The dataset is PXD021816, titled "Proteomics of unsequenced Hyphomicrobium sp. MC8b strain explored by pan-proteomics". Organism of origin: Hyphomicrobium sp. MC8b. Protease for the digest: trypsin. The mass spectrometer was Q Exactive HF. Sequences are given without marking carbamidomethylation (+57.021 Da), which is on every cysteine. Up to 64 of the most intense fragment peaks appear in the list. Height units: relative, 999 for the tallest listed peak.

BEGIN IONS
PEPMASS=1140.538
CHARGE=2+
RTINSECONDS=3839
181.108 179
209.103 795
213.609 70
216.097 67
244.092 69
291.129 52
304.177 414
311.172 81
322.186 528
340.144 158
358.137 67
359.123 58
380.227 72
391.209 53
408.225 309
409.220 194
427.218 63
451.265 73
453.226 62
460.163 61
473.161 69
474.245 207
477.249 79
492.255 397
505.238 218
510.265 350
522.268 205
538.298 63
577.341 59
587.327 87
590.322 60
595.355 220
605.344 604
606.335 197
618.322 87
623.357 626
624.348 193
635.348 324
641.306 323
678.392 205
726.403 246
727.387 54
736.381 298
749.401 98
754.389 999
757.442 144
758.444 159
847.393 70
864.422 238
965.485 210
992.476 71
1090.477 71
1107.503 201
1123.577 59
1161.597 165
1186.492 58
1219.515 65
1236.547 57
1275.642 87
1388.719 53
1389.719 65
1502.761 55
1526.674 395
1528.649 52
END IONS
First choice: HAISTIMPGGPVNLNDQDGEGTG [confident]
Chemical formula: C94H150N28O36S; Explained intensity: 66%; Backbone bonds with an ion: 11 of 22; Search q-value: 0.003; Precursor neutral mass: 2279.061 Da; Stretches of unproven order: H1-A2, P8-G10, P11-V12, D16-G23
Peak assignments: 181.11 = a2, 209.10 = b2, 216.10 = y3-H2O, 244.09 = DQ internal, 304.18 = b3-H2O, 311.17 = PVN internal, 322.19 = b3, 358.14 = NDQ internal, 391.21 = b4-H2O, 408.23 = PGGPV internal, 409.22 = b4, 473.16 = NDQD internal, 492.26 = b5-H2O, 510.27 = b5, 522.27 = PGGPVN internal, 538.30 = PVNLN internal, 595.36 = a6, 605.34 = b6-H2O, 623.36 = b6, 736.38 = b7-H2O, 754.39 = b7, 864.42 = b17-H2O++, 965.49 = b10, 1161.60 = b12, 1275.64 = b13, 1388.72 = b14, 1389.72 = b14 13C, 1502.76 = b15, 1526.67 = y16